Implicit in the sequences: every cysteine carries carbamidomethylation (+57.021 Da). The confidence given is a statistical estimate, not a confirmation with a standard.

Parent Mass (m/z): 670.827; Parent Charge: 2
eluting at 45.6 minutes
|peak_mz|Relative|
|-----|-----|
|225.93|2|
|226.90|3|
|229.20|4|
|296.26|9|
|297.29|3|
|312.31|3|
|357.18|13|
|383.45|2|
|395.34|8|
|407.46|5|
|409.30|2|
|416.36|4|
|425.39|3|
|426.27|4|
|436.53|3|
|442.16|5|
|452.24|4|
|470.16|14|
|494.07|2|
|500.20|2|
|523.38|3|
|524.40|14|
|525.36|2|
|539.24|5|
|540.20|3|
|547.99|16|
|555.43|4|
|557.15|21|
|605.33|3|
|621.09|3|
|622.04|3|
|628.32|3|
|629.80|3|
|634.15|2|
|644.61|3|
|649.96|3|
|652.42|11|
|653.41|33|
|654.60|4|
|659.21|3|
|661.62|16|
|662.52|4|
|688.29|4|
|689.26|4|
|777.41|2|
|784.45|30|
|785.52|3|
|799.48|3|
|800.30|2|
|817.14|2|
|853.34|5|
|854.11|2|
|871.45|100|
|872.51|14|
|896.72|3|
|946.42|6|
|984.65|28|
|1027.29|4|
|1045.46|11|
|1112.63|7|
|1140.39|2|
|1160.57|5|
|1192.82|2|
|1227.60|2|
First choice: IDQISMEEVDR(+6.02)
Reliability: confident
Molecular formula: C48[13C]6H91N15O22S; Calculated mass: 1339.6385 Da; Matched intensity: 74%; Backbone bonds with an ion: 10 of 10; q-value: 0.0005; Source protein: Developmentally-regulated GTP-binding protein 2 (Drg2, Q9QXB9); Species: Mus musculus; Order not shown by the fragments: none
Identified fragments: 229.20: b2 | 296.26: y2 | 357.18: b3 | 395.34: y3 | 452.24: b4-H2O | 470.16: b4 | 524.40: y4 | 525.36: y4 M+1 | 547.99: y9-H2O++ | 557.15: y9++ | 653.41: y5 | 654.60: y5 M+1 | 661.62: prec-H2O++ | 688.29: b6 | 784.45: y6 | 785.52: y6 M+1 | 799.48: b7-H2O | 871.45: y7 | 872.51: y7 M+1 | 946.42: b8 | 984.65: y8 | 1045.46: b9 | 1112.63: y9 | 1160.57: b10 | 1227.60: y10

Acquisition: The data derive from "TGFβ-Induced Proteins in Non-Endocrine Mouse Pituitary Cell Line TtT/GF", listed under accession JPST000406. The sample is from Mus musculus. Recorded for this sample: strain: TtT/GF; material: cultured cells; silac mix: vehicle (light) and SB431542 TGFβ receptor I inhibitor (heavy); fraction: fraction 2. Proteolytic enzyme: trypsin. Instrument for these spectra: LTQ Orbitrap. The fragment scans are low resolution (about ±0.5 m/z).